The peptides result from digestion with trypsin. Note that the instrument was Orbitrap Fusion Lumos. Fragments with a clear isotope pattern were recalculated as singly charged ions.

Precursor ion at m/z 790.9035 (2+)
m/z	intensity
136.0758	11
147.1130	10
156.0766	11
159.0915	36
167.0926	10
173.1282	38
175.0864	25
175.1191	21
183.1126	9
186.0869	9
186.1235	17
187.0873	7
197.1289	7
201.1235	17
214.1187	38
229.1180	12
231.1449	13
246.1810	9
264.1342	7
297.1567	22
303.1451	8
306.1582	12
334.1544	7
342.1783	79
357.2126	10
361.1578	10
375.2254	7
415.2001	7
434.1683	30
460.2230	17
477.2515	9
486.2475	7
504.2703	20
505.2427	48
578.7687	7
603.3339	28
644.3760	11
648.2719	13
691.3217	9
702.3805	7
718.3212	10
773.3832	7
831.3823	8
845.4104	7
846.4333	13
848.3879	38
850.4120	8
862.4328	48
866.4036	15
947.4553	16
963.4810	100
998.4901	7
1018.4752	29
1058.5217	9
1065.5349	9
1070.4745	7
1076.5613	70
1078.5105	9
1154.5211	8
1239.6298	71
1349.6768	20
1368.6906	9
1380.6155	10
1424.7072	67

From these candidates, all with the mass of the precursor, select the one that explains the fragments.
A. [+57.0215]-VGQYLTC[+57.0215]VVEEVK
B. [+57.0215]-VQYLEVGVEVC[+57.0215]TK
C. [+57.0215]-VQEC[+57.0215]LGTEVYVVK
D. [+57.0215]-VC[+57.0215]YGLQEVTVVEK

A. Matched b and y ions: 13 for A, 3 for B, 3 for C and 3 for D.

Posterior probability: 90%
Explained peaks: 147.11 y1, 246.18 y2, 375.23 y3, 504.27 y4, 603.33 y5, 862.43 y7, 963.48 y8, 1076.56 y9, 1239.63 y10, 1424.71 y12, 214.12 b2, 342.18 b3, 505.24 b4, 357.21 y3-H2O, 845.41 y7-NH3, 1349.68 y11-H2O, 186.12 a2, 186.09 int(GQ), 201.12 int(VE-CO), 229.12 int(VE), 460.22 int(TC[+57.0215]VV), 136.08 immonium Y